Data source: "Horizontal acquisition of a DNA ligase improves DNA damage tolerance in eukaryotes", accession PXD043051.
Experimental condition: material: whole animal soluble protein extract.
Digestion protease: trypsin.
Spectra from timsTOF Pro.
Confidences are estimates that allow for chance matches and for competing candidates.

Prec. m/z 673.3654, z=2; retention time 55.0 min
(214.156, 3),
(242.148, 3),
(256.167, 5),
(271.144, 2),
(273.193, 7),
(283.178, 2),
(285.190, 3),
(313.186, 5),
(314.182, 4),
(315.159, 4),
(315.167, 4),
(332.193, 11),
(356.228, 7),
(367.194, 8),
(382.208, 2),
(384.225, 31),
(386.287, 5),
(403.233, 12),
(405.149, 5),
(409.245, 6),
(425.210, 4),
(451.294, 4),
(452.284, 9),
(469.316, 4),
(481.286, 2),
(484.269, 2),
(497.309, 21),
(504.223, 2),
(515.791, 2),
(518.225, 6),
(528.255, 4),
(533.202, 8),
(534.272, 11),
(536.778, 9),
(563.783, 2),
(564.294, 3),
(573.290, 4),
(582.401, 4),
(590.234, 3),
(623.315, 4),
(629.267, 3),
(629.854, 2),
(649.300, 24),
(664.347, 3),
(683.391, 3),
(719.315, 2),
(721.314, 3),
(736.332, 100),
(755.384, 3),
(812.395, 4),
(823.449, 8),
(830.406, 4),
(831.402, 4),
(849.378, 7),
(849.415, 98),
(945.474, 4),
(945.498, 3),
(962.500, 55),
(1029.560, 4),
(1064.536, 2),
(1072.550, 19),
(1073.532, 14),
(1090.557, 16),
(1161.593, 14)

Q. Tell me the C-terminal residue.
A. K (lysine).

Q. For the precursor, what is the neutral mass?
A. 1344.716 Da, where the mass equals 2 times (m/z − 1.00728).

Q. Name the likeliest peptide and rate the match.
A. LAAQILSDMAQGK 0.99

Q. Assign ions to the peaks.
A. 736.332 y(7); 849.415 y(8); 962.500 y(9); 384.225 b(4); 649.300 y(6); 497.309 b(5); 1072.550 y(10)-H2O; 1090.557 y(10); 1161.593 y(11); 1073.532 y(10)-NH3; 403.233 y(4); 534.272 y(5); 332.193 y(3); 536.778 y(10)-H2O^2+; 367.194 b(4)-NH3; 356.228 a(4); 313.186 int. AQI; 256.167 b(3); 831.402 y(8)-H2O; 314.182 y(3)-H2O; 945.474 y(9)-NH3; 425.210 y(8)^2+; 315.167 y(3)-NH3; 469.316 a(5)

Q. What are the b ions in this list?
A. b3, b4 and b5.